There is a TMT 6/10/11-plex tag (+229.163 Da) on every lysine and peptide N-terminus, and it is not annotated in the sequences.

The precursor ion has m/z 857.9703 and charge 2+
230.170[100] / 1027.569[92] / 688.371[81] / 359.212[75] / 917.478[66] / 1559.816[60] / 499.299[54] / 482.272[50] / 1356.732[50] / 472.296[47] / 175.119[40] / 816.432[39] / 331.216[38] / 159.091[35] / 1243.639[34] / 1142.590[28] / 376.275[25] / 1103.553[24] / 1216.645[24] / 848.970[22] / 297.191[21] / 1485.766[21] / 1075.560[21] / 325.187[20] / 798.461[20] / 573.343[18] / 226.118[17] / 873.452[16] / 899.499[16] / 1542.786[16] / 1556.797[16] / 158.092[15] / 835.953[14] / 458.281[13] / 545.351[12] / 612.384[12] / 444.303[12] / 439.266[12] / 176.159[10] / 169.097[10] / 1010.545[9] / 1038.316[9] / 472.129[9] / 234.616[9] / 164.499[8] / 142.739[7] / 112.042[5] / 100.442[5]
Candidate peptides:
  ELTDQTWLPAGVR, 99%
Chemical formula: C74[13C]4H124N19[15N]O23; Theoretical neutral mass: 1713.9253 Da; Precursor error: +0.5 ppm; Share of listed intensity explained: 80%; Bonds covered: 9 of 12; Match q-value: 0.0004; Precursor neutral mass: 1713.926 Da; Residues whose order the peaks leave open: P9-V12
Ions assigned: 158.092 [y1-NH3], 159.091 [immonium W], 169.097 [internal PA], 175.119 [y1], 226.118 [internal PAG], 230.170 [tag ion], 325.187 [internal PAGV], 331.216 [a1], 359.212 [b1], 444.303 [a2], 472.296 [b2], 482.272 [y5-NH3], 499.299 [y5], 545.351 [a3], 573.343 [b3], 612.384 [y6], 688.371 [b4], 798.461 [y7], 816.432 [b5], 848.970 [parent-H2O^2], 899.499 [y8], 917.478 [b6], 1010.545 [y9-NH3], 1027.569 [y9], 1075.560 [a7], 1103.553 [b7], 1142.590 [y10], 1216.645 [b8], 1243.639 [y11], 1356.732 [y12]

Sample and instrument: Sample organism: Canis lupus familiaris. Recorded for this sample: strain: MDCK-II. Enzyme: trypsin. Instrument | Orbitrap Fusion Lumos.